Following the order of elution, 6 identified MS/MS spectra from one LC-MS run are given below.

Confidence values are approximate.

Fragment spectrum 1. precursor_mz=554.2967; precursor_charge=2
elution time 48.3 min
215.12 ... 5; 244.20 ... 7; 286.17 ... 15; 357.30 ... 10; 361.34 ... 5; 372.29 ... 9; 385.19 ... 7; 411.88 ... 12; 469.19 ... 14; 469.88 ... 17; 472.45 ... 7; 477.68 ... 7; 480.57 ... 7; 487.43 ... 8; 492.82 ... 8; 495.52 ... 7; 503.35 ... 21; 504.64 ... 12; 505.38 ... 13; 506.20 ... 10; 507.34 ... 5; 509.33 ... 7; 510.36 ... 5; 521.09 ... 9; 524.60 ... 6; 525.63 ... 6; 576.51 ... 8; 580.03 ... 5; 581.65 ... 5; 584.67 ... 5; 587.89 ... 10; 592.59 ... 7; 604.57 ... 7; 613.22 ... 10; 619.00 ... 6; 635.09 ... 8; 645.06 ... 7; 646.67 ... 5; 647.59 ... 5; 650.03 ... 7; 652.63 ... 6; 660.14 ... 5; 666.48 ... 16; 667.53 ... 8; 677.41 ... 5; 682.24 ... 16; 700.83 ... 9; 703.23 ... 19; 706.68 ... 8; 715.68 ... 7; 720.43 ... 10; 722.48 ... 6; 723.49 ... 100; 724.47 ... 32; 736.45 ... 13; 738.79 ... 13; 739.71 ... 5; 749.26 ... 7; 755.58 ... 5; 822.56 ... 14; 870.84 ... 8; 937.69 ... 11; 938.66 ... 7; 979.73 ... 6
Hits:
  GLDVGYMKPK: firm
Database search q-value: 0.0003
Source protein: AAA family ATPase (FQA18_00705, A0A558GFI9)
Residues: 30-39
Species: Haloferax volcanii
Precursor neutral mass: 1106.579 Da
Fragment matches: {"y6": 723.49, "y6 M+1": 724.47, "y4": 503.35, "y5": 666.48, "b3": 286.17, "y7": 822.56, "b7": 736.45, "y7++": 411.88, "y8": 937.69, "a4": 357.30, "y3": 372.29, "y5 M+1": 667.53, "y2": 244.20, "y8 M+1": 938.66}

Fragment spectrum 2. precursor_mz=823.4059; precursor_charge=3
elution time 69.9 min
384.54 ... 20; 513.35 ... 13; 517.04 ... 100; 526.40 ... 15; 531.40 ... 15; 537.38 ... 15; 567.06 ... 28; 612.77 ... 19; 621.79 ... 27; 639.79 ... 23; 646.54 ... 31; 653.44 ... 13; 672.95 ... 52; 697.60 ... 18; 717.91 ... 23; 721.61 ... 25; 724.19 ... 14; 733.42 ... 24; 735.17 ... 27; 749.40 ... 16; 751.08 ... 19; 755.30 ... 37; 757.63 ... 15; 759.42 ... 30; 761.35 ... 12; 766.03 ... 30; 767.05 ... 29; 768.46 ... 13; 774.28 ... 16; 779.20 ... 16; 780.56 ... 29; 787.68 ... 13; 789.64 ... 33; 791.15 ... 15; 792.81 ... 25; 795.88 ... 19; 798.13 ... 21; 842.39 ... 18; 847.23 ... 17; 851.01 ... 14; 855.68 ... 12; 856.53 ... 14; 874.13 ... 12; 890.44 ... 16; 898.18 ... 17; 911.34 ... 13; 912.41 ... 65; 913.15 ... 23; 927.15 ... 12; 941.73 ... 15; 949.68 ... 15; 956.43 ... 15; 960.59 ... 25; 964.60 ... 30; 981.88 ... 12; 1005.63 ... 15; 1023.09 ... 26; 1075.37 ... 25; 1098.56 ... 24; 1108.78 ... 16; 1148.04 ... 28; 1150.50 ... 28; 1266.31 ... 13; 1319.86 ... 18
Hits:
  RQHDTVIVTVEDDGSGIDADAVR: good
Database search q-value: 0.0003
Precursor neutral mass: 2467.196 Da
Fragment matches: {"b17++": 912.41, "b13++": 755.30, "y6": 646.54, "y7": 759.42, "y11": 1075.37, "y10": 960.59, "b11++": 639.79, "b12++": 697.60, "y5": 531.40, "b4": 537.38, "b8": 949.68, "y5-H2O": 513.35, "b16++": 855.68}

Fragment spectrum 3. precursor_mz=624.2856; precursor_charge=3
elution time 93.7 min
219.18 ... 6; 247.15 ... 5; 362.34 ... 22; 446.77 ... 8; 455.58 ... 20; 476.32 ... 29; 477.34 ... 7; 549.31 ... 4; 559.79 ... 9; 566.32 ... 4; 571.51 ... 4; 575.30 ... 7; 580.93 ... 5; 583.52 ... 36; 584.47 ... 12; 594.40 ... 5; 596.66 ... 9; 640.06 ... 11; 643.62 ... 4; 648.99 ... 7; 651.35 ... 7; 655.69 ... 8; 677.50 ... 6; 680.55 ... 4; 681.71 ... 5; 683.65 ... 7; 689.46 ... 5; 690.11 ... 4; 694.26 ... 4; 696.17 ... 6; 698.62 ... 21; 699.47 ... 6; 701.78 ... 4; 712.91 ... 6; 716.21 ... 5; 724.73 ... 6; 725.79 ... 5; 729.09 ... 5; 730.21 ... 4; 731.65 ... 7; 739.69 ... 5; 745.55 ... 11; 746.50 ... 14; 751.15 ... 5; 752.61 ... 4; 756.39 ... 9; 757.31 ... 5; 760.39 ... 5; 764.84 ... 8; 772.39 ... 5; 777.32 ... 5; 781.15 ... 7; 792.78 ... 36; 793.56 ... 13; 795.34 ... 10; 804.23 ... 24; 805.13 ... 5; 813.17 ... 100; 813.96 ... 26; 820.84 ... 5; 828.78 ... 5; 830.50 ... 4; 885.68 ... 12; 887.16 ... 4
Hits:
  FVDLSHTFEDGM(+15.99)PGFR: firm
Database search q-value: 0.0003
Source protein: Cyclase family protein (JK351_19625, A0A8T5CKC7)
Residues: 3-18
Species: Haloferax volcanii
Precursor neutral mass: 1869.835 Da
Fragment matches: {"y14++": 813.17, "y4": 476.32, "b3": 362.34, "b12++": 698.62, "y7": 795.34, "b10++": 596.66, "y11++": 655.69, "y4 M+1": 477.34, "a2": 219.18, "b2": 247.15}

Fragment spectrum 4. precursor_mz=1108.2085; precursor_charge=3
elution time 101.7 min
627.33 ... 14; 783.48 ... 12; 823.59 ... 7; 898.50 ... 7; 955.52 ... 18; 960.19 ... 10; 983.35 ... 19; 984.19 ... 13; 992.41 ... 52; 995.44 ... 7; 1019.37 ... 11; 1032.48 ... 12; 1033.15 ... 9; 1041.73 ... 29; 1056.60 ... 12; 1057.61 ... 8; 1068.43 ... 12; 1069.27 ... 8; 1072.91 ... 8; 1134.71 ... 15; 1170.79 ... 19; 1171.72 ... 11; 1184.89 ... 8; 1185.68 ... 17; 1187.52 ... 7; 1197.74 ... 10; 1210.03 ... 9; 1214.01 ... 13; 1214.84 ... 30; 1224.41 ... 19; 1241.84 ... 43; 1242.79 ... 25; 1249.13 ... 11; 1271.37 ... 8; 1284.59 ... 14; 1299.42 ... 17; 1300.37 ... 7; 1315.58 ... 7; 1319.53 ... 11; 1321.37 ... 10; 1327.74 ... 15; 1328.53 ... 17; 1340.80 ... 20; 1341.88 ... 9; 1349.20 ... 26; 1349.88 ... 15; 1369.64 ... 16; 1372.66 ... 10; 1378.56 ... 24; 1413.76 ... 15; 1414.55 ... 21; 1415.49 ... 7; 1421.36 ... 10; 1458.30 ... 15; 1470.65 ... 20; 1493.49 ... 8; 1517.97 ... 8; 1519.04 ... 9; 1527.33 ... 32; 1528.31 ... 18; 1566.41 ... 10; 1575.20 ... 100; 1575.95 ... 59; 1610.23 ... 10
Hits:
  NGVILATGGLGQVYDHTTNAVANTGDGVAM(+15.99)AYR: firm
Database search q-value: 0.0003
Precursor neutral mass: 3321.604 Da
Fragment matches: {"b32++": 1575.20, "y31++": 1575.95, "b20++": 992.41, "y12": 1241.84, "b21++": 1041.73, "y12 M+1": 1242.79, "y27++": 1378.56, "y13": 1340.80, "y29++": 1470.65, "y11": 1170.79, "b20-H2O++": 983.35, "y9": 955.52, "y25++ or b27++": 1299.42, "y22++": 1185.68, "y28++": 1413.76, "y26++": 1327.74, "y5": 627.33, "y10": 1056.60, "b22-H2O++": 1068.43, "y7 or b9": 783.48, "y11 M+1": 1171.72, "y13 M+1": 1341.88, "y10 M+1": 1057.61, "b24++": 1184.89, "b31++": 1493.49, "y8": 898.50}

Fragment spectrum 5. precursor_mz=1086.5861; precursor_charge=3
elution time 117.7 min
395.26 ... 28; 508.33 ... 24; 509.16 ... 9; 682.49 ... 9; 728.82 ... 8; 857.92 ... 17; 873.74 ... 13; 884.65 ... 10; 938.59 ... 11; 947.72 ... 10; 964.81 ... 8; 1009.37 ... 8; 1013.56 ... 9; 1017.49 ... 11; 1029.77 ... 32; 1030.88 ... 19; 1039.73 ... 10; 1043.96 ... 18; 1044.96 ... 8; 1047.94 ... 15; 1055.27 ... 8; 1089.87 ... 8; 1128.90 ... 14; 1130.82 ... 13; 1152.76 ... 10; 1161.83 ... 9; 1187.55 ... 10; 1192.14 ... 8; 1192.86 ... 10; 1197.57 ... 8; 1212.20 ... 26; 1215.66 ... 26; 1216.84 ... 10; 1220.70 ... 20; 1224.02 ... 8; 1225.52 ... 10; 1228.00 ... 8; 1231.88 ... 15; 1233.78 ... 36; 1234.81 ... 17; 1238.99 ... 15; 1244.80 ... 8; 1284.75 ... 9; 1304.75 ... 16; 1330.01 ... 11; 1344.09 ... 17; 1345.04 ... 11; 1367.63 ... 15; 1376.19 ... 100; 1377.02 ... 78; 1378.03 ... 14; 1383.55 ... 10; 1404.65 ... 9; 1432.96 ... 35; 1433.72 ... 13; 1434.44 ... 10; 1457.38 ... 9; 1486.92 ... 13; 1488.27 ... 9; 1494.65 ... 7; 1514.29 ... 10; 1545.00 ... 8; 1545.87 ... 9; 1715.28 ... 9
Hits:
  (+42.01)-SHQLPDVQASQPDVTVGLSQVGVTGVEKLVK: good
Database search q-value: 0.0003
Source protein: GTP cyclohydrolase MptA (mptA, D4GWJ7)
Residues: 2-32
Species: Haloferax volcanii
Precursor neutral mass: 3256.736 Da
Fragment matches: {"y27++": 1376.19, "b11": 1233.78, "y10": 1029.77, "b3": 395.26, "b11-H2O": 1215.66, "b4": 508.33, "y10 M+1": 1030.88, "y30+++": 1043.96, "y13": 1344.09, "y17++": 857.92, "b11 M+1": 1234.81, "y11": 1128.90, "y8": 873.74, "y13 M+1": 1345.04, "b11-H2O M+1": 1216.84, "b8": 947.72, "b4 M+1": 509.16, "y20++": 1013.56, "b14 M+1": 1545.87, "y19++": 964.81, "b14": 1545.00}

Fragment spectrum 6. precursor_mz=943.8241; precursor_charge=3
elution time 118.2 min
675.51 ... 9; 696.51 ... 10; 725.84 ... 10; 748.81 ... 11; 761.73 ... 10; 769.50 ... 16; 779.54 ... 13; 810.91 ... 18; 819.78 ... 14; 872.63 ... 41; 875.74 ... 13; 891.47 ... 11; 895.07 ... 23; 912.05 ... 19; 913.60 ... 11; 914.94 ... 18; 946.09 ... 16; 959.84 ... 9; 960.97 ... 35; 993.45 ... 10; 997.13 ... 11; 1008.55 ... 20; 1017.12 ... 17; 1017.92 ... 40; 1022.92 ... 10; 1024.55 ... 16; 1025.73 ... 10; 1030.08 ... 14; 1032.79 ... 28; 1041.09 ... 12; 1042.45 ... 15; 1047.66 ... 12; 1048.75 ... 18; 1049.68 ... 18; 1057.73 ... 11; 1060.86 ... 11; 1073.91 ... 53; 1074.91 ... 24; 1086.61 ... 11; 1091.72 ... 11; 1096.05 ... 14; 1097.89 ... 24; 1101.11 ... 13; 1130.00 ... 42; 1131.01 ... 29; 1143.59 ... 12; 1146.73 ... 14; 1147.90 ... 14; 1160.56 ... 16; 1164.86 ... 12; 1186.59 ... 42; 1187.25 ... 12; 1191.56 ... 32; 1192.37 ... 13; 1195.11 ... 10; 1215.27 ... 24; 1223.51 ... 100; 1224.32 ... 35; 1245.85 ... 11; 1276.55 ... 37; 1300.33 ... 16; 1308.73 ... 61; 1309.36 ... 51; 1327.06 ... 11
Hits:
  TLGIGELIIAVNKM(+15.99)DVVDYSEDKYK: good
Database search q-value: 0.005
Precursor neutral mass: 2828.450 Da
Fragment matches: {"y21++": 1223.51, "y18++": 1073.91, "y19++": 1130.00, "y23+++": 872.63, "y17++": 1017.12, "y6 or a8": 769.50, "y9": 1146.73, "y14++": 875.74, "y8": 1047.66}

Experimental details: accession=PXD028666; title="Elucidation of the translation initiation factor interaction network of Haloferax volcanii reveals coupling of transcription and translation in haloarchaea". The sample analysed here came from Haloferax volcanii. The study maps the protein-protein interaction network of archaeal translation initiation factors and RNA polymerase subunits in Haloferax volcanii. N-terminally His6-tagged baits were overproduced in deletion or wild-type strains, affinity isolated under high salt, and co-isolated proteins identified by LC-MS/MS, with DHFR-overproducing and empty-vector strains as negative controls, in three biological replicates. Sample conditions: material: cytoplasmic extract, nickel affinity eluate; extract: His6-tag co-affinity isolation, tryptic digest. Cleavage enzyme: trypsin. Run on LTQ Orbitrap Velos, fragmented with CID. Low-resolution MS/MS; allow 0.5 m/z on fragment masses.